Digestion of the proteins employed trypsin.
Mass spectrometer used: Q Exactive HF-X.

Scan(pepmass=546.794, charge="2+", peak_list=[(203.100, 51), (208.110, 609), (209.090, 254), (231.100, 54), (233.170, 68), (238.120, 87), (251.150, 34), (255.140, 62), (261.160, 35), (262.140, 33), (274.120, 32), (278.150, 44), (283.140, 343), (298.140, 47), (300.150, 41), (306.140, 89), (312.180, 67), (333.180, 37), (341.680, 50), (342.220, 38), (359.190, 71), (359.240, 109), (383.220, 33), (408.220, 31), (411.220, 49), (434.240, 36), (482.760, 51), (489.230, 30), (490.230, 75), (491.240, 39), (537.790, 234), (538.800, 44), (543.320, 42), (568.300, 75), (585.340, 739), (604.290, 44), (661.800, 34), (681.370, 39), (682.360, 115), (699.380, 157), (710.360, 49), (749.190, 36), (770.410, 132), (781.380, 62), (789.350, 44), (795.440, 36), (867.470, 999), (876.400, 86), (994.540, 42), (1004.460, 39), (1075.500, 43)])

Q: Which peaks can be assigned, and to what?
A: y3 +ALR at 359.240 | y5 +PE at 585.340 | y6 +N at 699.380 | y7 +A at 770.410 | y8 +P at 867.470 | y8^2+ at 434.240 | y9^2+ +P at 482.760 | y3-NH3 at 342.220 | y5-NH3 at 568.300 | y6-H2O at 681.370 | y6-NH3 at 682.360 | y6-NH3^2+ at 341.680 | b2-H2O at 208.110 | b2-NH3 at 209.090 | b3-NH3 at 306.140 | p-H2O^2+ at 537.790 | PAN internal at 283.140 | PEA internal at 298.140

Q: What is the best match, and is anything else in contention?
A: QPPANPEALR [0.99]

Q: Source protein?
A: Proline dehydrogenase (Prodh, F1MAR6), residues 55 to 64.